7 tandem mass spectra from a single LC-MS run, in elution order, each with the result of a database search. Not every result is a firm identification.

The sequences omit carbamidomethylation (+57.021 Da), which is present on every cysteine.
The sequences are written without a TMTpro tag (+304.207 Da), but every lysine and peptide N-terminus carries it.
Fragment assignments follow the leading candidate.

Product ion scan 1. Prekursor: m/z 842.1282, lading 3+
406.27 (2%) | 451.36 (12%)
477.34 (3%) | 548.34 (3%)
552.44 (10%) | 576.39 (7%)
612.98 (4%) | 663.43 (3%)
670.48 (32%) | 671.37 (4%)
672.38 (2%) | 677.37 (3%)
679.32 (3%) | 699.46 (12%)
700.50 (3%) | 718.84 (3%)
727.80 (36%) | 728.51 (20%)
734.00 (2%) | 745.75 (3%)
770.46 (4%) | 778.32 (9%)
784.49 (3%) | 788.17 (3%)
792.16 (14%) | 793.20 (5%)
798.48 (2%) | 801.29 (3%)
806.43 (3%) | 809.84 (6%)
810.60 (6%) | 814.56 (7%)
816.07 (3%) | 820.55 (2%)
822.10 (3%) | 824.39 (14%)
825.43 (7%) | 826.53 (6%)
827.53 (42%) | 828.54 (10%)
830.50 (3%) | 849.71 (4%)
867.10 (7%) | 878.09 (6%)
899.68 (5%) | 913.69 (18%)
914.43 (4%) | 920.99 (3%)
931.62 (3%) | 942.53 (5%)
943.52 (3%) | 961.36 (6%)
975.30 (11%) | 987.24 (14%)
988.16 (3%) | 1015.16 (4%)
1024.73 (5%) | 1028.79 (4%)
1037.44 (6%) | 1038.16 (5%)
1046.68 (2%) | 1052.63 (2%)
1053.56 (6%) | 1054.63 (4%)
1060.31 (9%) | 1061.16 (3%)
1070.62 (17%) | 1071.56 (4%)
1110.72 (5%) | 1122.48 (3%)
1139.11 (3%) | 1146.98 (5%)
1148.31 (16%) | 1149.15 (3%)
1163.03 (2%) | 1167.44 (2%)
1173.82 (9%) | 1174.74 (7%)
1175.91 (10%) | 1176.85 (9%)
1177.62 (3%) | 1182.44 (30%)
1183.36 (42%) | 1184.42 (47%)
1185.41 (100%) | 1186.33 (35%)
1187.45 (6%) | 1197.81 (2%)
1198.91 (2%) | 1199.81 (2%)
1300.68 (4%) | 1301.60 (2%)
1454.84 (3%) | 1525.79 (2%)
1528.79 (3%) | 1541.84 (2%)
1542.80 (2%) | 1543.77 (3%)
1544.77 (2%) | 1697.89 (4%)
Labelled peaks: b1 406.27 | y1 451.36 | b2 477.34 | y2 552.44 | b3 576.39 | b4 663.43 | b7²⁺ 670.48 | y3 699.46 | y3 iso1 700.50 | b8²⁺ 727.80 | y4 770.46 | b9²⁺ 792.16 | y5 827.53 | y5 iso1 828.54 | y10²⁺ 867.10 | b11²⁺ 878.09 | b12²⁺ 913.69 | y11²⁺ 931.62 | y6 942.53 | y6 iso1 943.52 | y12²⁺ 975.30 | b13²⁺ 987.24 | y13²⁺ 1024.73 | y7-H2O 1052.63 | y14²⁺ 1060.31 | y7 1070.62 | y7 iso1 1071.56 | y9 1300.68 | y9 iso1 1301.60 | b8 1454.84 | b10 1697.89
Rank 1: TAVSEKDDQDGAFTK
ID confidence: almost certain, 99%
Could also be: none
Modified residues: only the fixed ones
Chemical formula: C91[13C]21H181N21[15N]6O37
Calculated mass: 2523.3638 Da
Matched intensity: 36%

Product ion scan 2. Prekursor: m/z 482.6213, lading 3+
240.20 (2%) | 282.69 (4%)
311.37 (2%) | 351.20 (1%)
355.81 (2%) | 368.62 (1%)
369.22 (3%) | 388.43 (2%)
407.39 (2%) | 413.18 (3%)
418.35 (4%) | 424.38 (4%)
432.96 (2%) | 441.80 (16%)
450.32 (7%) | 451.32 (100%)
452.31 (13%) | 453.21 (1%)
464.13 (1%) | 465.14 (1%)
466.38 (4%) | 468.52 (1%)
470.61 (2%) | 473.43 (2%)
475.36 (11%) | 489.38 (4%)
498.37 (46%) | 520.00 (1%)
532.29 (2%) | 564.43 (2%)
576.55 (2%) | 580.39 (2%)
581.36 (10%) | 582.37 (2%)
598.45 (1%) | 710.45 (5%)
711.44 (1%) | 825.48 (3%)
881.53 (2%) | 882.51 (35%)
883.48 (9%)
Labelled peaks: y3²⁺ 311.37 | y4²⁺ 369.22 | b4²⁺ 413.18 | b1 418.35 | y5-H2O²⁺ 424.38 | b5²⁺ 441.80 | y1 451.32 | y1 iso1 452.31 | b6-H2O²⁺ 489.38 | b6²⁺ 498.37 | y2 564.43 | b2 581.36 | b2 iso1 582.37 | b3 710.45 | b3 iso1 711.44 | b4 825.48 | b5 882.51 | b5 iso1 883.48
Rank 1: IYEDGIK
ID confidence: almost certain, 98%
Could also be: none
Modified residues: only the fixed ones
Chemical formula: C54[13C]14H110N10[15N]4O19
Calculated mass: 1444.8423 Da
Matched intensity: 82%

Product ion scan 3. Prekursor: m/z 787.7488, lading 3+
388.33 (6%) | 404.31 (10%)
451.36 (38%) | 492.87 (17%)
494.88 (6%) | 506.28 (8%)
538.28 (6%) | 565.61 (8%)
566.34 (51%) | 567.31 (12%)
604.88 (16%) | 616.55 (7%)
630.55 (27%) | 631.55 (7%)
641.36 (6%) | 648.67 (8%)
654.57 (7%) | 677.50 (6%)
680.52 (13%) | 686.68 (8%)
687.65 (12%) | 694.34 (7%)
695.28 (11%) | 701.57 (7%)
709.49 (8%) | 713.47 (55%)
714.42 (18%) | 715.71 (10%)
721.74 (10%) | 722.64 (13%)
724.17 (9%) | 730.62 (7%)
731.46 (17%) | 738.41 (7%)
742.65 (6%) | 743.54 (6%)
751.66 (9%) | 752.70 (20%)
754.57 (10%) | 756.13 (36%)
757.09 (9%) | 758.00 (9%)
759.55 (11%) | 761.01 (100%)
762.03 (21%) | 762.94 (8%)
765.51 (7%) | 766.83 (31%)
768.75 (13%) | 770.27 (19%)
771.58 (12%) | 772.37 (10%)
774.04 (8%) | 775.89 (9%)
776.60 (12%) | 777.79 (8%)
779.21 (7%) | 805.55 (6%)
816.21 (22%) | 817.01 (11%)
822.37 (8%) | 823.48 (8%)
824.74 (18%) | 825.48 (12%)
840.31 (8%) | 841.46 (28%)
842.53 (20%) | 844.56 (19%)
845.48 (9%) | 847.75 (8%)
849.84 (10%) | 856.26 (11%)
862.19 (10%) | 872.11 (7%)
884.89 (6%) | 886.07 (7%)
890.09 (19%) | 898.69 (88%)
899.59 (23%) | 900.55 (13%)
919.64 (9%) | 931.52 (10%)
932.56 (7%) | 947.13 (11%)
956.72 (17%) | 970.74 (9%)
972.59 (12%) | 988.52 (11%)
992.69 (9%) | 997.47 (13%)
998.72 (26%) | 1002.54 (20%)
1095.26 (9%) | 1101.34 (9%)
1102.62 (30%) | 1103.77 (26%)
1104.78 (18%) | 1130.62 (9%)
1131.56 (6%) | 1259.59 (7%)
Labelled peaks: y1 451.36 | y5²⁺ 494.88 | b2 506.28 | y2 566.34 | y2 iso1 567.31 | y7²⁺ 616.55 | b9²⁺ 630.55 | y8²⁺ 680.52 | b10²⁺ 687.65 | y3 713.47 | b4 731.46 | y10²⁺ 759.55 | b11²⁺ 761.01 | y11²⁺ or b12-H2O²⁺ 816.21 | y4 841.46 | b5 844.56 | b5 iso1 845.48 | b13²⁺ 898.69 | b6 931.52 | b6 iso1 932.56 | b14-H2O²⁺ 947.13 | y5 988.52 | b7 1002.54 | y6 1102.62 | y6 iso1 1103.77 | b8 1130.62 | b8 iso1 1131.56 | b9 1259.59
Rank 1: NSPQLSAQENFQFDK
ID confidence: almost certain, 99%
Could also be: none
Modified residues: only the fixed ones
Chemical formula: C92[13C]14H163N23[15N]4O33
Calculated mass: 2360.2258 Da
Matched intensity: 45%

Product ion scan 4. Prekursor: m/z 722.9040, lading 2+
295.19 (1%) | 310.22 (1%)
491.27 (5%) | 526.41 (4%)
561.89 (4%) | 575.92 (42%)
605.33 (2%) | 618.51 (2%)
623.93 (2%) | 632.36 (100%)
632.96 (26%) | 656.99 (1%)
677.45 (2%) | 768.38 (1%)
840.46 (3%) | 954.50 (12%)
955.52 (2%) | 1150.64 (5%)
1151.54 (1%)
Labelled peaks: y2 295.19 | y4 491.27 | y5 605.33 | b4 677.45 | y6 768.38 | b5 840.46 | b6 954.50 | b6 iso1 955.52 | b8 1150.64 | b8 iso1 1151.54
Rank 1: SATIYNPVIY
ID confidence: highly likely, 90%
Could also be: none
Modified residues: only the fixed ones
Chemical formula: C62[13C]7H106N12[15N]2O19
Calculated mass: 1443.7934 Da
Matched intensity: 15%

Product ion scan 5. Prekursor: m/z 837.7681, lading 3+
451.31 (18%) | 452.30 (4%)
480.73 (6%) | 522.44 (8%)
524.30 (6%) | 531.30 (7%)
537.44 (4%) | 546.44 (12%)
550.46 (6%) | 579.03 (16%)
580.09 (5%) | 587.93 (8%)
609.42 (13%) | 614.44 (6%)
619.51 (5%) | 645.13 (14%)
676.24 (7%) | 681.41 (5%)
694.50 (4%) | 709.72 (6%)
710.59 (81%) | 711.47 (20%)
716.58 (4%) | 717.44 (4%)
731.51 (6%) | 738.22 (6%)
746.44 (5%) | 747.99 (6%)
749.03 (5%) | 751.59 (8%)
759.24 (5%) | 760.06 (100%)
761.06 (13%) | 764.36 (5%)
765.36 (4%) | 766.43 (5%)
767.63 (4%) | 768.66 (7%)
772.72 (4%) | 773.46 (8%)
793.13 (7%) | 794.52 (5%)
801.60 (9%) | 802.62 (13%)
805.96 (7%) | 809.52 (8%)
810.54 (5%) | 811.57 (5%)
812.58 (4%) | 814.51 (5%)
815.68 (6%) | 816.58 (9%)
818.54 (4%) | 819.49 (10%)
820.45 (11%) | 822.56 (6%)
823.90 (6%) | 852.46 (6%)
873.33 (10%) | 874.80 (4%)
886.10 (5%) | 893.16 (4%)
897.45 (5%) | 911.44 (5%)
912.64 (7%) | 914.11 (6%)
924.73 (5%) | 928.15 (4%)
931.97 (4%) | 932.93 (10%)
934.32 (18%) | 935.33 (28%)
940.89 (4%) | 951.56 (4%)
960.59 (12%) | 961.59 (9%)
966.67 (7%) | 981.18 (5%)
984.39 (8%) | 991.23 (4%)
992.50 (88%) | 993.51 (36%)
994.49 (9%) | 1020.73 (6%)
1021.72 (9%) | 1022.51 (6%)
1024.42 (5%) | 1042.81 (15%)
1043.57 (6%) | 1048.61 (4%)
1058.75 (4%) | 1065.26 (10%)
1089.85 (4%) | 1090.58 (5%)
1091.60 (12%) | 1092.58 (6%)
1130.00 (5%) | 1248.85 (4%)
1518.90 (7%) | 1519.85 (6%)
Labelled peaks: y4 524.30 | y10²⁺ 546.44 | b9²⁺ 587.93 | b10²⁺ 645.13 | b11²⁺ or y6 710.59 | b12²⁺ 760.06 | y15-H2O²⁺ 816.58 | y7-H2O 820.45 | b7 960.59 | b7 iso1 961.59 | y9 992.50 | y9 iso1 993.51 | y10 1091.60 | y10 iso1 1092.58 | b12 1518.90 | b12 iso1 1519.85
Rank 1: GAEDALVTLNMVPGQSVYGER isolated at M+1
ID confidence: more likely than not, 70%
Could also be: anything else [less likely, 30%]

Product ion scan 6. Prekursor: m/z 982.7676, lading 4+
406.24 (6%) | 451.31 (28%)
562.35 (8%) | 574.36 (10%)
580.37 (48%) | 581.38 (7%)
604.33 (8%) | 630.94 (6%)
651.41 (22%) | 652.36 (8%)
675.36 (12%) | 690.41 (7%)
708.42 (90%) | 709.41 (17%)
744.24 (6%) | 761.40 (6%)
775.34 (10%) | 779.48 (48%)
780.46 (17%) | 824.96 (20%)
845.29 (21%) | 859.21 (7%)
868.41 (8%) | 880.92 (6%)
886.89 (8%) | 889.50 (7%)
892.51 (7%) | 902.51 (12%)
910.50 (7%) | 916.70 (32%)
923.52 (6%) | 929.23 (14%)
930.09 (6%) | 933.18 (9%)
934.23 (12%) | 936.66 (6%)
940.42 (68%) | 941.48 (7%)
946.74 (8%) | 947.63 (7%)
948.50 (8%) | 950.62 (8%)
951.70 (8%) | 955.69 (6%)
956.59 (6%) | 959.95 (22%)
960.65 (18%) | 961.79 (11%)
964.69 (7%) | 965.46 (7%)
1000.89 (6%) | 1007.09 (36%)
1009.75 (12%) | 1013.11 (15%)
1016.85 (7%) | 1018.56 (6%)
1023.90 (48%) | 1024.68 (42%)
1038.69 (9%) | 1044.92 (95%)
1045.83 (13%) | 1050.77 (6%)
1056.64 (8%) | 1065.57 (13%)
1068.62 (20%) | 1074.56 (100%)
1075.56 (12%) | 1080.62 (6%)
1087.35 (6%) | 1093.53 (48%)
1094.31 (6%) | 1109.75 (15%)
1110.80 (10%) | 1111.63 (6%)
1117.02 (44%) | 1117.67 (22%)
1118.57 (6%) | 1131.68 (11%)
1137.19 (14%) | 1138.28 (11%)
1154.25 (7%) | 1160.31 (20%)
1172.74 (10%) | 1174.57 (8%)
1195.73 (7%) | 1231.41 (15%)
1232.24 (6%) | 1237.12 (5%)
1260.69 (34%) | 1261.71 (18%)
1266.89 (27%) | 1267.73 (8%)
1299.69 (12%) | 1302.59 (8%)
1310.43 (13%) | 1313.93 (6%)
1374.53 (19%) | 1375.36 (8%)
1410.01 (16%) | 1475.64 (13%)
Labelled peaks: a1 406.24 | y1 451.31 | y2-H2O 562.35 | y2 580.37 | y2 iso1 581.38 | y3 651.41 | y3 iso1 652.36 | y4-H2O 690.41 | y4 708.42 | y4 iso1 709.41 | b4 775.34 | y5 779.48 | y5 iso1 780.46 | b5 889.50 | y6 892.51 | b11²⁺ 959.95 | b6 1018.56 | b12²⁺ 1023.90 | b7 1131.68 | b15²⁺ 1195.73 | b16²⁺ 1231.41 | b8 1260.69 | b8 iso1 1261.71 | b17²⁺ 1266.89 | b18²⁺ 1310.43 | b20²⁺ 1374.53 | b21²⁺ 1410.01
Rank 1: EVELNELEPEKQPMN[Deamidated]AASGAAMSLAGAEK
ID confidence: highly likely, 85%
Could also be: EVELNELEPEKQ[Deamidated]PMNAASGAAMSLAGAEK [less likely, 5%]
Modified residues: deamidation on N15
Chemical formula: C150[13C]21H282N36[15N]6O57S2
Calculated mass: 3927.0427 Da
Matched intensity: 34%

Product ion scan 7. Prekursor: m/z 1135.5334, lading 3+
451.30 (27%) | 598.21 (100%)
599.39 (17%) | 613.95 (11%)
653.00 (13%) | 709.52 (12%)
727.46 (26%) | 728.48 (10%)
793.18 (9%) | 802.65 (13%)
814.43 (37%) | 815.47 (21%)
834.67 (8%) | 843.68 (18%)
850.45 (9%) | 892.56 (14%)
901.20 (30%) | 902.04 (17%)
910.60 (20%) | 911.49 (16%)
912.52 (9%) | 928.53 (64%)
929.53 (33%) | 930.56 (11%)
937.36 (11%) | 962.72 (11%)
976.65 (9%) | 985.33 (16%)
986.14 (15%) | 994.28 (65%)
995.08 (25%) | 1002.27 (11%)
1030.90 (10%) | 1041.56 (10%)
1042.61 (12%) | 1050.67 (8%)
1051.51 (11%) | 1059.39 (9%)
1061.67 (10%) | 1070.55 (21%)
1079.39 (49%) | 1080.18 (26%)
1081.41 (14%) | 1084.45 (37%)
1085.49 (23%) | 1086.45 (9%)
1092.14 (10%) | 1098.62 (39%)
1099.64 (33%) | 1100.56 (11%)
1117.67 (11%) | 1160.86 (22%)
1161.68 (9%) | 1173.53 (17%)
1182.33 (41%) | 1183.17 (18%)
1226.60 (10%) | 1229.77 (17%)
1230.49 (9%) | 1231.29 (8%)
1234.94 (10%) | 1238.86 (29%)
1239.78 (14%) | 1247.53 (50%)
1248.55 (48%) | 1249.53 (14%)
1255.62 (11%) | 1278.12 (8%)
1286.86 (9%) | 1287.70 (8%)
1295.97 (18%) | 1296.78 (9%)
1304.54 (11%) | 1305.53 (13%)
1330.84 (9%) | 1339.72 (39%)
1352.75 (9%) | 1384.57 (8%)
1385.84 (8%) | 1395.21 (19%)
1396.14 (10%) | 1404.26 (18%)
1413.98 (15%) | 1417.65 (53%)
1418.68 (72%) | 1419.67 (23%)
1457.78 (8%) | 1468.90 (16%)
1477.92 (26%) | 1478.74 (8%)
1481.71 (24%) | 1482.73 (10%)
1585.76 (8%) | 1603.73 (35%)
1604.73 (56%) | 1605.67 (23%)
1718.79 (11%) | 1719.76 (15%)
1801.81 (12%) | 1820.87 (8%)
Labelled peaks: y1 451.30 | y2 598.21 | y2 iso1 599.39 | y8²⁺ 613.95 | y3 727.46 | y3 iso1 728.48 | y4 814.43 | y4 iso1 815.47 | b4 850.45 | y13²⁺ or b12-H2O²⁺ 901.20 | b12²⁺ 910.60 | y5 928.53 | y5 iso1 929.53 | b5 937.36 | y14²⁺ 994.28 | y6 1041.56 | y16²⁺ 1079.39 | b6 1084.45 | b6 iso1 1085.49 | y7 1098.62 | y7 iso1 1099.64 | b17-H2O²⁺ 1173.53 | b17²⁺ 1182.33 | y8 1226.60 | b7 1247.53 | b7 iso1 1248.55 | y19²⁺ 1278.12 | b19²⁺ 1295.97 | b8 1304.54 | b20²⁺ 1339.72 | b21-H2O²⁺ 1395.21 | b21²⁺ 1404.26 | b9 1417.65 | y22²⁺ 1457.78 | b22²⁺ 1477.92 | b10 1603.73 | b11 1718.79 | y13 1801.81
Rank 1: WDEDSFYGLWDTN[Deamidated]DEQGLNSEFK
ID confidence: more likely than not, 80%
Could also be: anything else [less likely, 20%]

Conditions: organism=Homo sapiens. The sample: material: retina (macular punch inferior to fovea); mixed in multiplex: post-mortem interval 12 h and 18 h, 7 donors; fraction: high pH fraction 26% acetonitrile. The proteins had been digested by trypsin. These are CID spectra acquired on Orbitrap Eclipse. Low-resolution MS/MS; allow 0.5 m/z on fragment masses.